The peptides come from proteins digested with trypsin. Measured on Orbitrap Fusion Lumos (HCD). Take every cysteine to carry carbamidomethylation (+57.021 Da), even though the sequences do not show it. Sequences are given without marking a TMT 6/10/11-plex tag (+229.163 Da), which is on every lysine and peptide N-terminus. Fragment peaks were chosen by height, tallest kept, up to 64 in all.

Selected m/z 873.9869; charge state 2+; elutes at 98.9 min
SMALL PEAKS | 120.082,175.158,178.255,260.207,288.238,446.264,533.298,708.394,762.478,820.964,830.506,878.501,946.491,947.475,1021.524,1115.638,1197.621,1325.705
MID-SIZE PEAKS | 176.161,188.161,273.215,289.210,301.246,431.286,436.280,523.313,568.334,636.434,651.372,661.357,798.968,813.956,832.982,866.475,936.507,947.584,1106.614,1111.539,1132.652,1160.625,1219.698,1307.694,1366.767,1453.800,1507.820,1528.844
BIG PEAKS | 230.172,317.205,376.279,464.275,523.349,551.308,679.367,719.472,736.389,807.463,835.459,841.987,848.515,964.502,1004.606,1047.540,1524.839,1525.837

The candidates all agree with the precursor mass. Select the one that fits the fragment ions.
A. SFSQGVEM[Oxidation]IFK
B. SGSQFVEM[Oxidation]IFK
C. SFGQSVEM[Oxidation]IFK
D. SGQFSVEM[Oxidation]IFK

(A)
Count the b and y ions that match: 11 for A, 8 for B, 9 for C and 8 for D.

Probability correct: 99%
Matched peaks: 376.279: y1; 523.349: y2; 636.434: y3; 317.205: b1; 464.275: b2; 551.308: b3; 679.367: b4; 736.389: b5; 835.459: b6; 964.502: b7; 1111.539: b8; 719.472: y4-CH4SO; 848.515: y5-CH4SO; 947.584: y6-CH4SO; 1004.606: y7-CH4SO; 1219.698: y9-CH4SO; 1366.767: y10-CH4SO; 446.264: b2-H2O; 533.298: b3-H2O; 661.357: b4-H2O; 946.491: b7-H2O; 947.475: b7-NH3; 1047.540: b8-CH4SO; 1160.625: b9-CH4SO; 1307.694: b10-CH4SO; 289.210: a1; 436.280: a2; 523.313: a3; 651.372: a4; 708.394: a5; 807.463: a6; 936.507: a7; 841.987: parent-CH4SO++; 120.082: imm. F; 230.172: cleaved tag